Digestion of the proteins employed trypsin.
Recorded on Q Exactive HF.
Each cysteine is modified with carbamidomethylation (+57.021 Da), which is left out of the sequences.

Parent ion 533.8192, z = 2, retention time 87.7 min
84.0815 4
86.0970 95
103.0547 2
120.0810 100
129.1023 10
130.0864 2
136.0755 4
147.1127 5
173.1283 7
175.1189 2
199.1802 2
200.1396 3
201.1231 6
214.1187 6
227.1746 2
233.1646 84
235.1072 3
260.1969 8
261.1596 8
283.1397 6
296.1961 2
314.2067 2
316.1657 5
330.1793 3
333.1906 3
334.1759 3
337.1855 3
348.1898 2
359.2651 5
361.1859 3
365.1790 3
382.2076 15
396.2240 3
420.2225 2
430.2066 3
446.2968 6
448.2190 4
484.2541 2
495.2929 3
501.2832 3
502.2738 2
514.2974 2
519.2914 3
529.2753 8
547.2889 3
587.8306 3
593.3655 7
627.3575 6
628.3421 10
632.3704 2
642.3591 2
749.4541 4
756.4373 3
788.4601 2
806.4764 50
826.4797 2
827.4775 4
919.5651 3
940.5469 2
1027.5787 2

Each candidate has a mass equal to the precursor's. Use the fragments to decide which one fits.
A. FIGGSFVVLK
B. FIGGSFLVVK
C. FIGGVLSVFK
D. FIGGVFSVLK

D, sequence FIGGVFSVLK.

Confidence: 0.99
Ions assigned: 84.08 = imm K-NH3; 86.10 = imm L/I; 120.08 = imm F; 129.10 = y1-H2O; 130.09 = y1-NH3; 147.11 = y1; 214.12 = int. GGV; 233.16 = a2; 235.11 = int. FS; 260.20 = y2; 261.16 = b2; 316.17 = int. VFS-H2O; 334.18 = int. VFS; 359.27 = y3; 361.19 = int. GGVF; 446.30 = y4; 593.37 = y5; 749.45 = y7; 788.46 = y8-H2O; 806.48 = y8; 919.57 = y9